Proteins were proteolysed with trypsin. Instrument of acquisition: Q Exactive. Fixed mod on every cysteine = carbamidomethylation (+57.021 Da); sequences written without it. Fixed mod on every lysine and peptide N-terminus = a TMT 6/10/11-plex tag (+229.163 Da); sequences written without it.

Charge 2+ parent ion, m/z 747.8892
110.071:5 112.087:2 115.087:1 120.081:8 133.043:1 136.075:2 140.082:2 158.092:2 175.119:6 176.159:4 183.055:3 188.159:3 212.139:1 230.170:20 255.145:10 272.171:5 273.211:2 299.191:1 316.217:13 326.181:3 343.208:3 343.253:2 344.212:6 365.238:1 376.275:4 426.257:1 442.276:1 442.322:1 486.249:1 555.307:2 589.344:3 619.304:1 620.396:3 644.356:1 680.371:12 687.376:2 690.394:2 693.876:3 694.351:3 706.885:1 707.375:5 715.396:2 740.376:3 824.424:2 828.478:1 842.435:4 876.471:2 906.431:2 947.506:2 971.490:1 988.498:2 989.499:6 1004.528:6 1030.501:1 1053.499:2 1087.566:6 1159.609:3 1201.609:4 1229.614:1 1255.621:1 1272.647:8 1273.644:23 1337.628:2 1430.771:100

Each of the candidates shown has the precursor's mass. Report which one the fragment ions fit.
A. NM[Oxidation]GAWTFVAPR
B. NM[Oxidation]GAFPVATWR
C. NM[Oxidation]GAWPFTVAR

A; NM[Oxidation]GAWTFVAPR. The number of matched b and y ions is 13 for A, 6 for B and 7 for C.

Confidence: confident
Assigned peaks: Imm-R-17 112.087, Imm-F 120.081, y1-17 158.092, y1 175.119, cleaved tag 230.170, y2-17 255.145, y2 272.171, a1 316.217, y3-17 326.181, y3 343.208, b1 344.212, y4 442.276, b4-64 555.307, y5 589.344, b4 619.304, y6 690.394, b6-64 842.435, y7 876.471, b6 906.431, y8 947.506, b7-64 989.499, y9 1004.528, b7 1053.499, y10-64 1087.566, b9-64 1159.609